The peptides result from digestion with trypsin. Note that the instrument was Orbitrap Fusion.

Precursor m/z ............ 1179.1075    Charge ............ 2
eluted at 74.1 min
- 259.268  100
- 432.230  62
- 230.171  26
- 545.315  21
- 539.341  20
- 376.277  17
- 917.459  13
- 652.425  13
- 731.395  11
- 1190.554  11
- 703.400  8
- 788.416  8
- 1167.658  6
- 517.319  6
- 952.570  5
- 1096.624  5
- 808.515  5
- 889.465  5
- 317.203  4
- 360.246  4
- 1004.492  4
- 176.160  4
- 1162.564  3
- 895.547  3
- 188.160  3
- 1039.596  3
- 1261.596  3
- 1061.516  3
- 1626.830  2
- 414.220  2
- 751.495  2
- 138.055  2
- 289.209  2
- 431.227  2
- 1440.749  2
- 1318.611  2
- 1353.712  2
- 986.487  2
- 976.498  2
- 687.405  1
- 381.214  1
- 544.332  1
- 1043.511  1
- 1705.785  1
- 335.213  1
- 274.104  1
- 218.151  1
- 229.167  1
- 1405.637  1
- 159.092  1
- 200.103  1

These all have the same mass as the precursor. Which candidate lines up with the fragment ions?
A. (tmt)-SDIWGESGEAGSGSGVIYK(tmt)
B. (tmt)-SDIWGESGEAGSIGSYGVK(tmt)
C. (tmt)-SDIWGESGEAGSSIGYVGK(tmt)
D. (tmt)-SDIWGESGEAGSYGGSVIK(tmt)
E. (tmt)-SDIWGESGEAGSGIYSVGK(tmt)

A fits best. A count of matched b and y ions gives 25 for A, 20 for B, 20 for C, 20 for D and 21 for E.

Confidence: almost certain
Peaks accounted for:
159.092	W immonium
230.171	intact tag
274.104	int GES
289.209	a1
317.203	b1
376.277	y1
414.220	b2-H2O
432.230	b2
517.319	a3
539.341	y2
545.315	b3
652.425	y3
703.400	a4
731.395	b4
751.495	y4
788.416	b5
808.515	y5
889.465	a6
895.547	y6
917.459	b6
952.570	y7
976.498	a7
986.487	b7-H2O
1004.492	b7
1039.596	y8
1043.511	b8-H2O
1061.516	b8
1096.624	y9
1162.564	a9
1167.658	y10
1190.554	b9
1261.596	b10
1318.611	b11
1405.637	b12
1440.749	y13
1626.830	y15
1705.785	b16